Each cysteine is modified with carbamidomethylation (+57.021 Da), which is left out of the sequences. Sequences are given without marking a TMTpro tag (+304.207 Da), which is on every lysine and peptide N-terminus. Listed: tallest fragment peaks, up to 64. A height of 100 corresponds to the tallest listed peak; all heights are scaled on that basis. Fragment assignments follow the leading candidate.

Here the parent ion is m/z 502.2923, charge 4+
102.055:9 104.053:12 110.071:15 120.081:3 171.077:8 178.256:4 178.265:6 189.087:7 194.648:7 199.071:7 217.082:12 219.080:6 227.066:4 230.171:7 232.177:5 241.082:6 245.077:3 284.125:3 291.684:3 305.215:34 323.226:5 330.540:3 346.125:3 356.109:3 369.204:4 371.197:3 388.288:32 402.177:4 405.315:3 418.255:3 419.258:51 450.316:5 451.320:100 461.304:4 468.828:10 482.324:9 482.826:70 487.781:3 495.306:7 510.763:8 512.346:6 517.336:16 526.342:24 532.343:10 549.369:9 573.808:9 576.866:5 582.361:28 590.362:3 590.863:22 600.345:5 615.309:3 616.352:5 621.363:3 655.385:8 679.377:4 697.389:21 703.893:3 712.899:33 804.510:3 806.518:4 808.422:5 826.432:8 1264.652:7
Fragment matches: 451.320: y1 +K; 582.361: y2 +M; 291.684: y2++; 697.389: y3 +D; 826.432: y4 +E; 419.258: b1 +N; 532.343: b2 +L; 482.826: b3++ +K; 526.342: b4++ +S; 590.863: b5++ +E; 655.385: b6++ +E; 712.899: b7++ +D; 679.377: y3-H2O; 808.422: y4-H2O; 517.336: b4-H2O++; 703.893: b7-H2O++; 189.087: int. SE-CO; 199.071: int. SE-H2O; 217.082: int. SE; 227.066: int. ED-H2O; 245.077: int. ED; 346.125: int. SEE; 102.055: immonium E; 104.053: immonium M; 305.215: whole tag
Best candidate: NLKSEEDMK
Match confidence: 0.99
Not ruled out: -
Formula: C68[13C]21H151N15[15N]6O27S | Monoisotopic mass: 2005.1336 Da | Mass error: +3.3 ppm | Explained intensity: 67% | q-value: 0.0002 | Organism: Mus musculus | Measured neutral mass: 2005.140 Da | Residues the ladder does not order: none

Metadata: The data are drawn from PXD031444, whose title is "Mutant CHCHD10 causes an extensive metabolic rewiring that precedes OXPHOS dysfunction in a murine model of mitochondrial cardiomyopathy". The sample derives from Mus musculus. The sample: material: heart. Cleavage enzyme: trypsin. The spectra come from Orbitrap Fusion Lumos, and fragmentation was by HCD.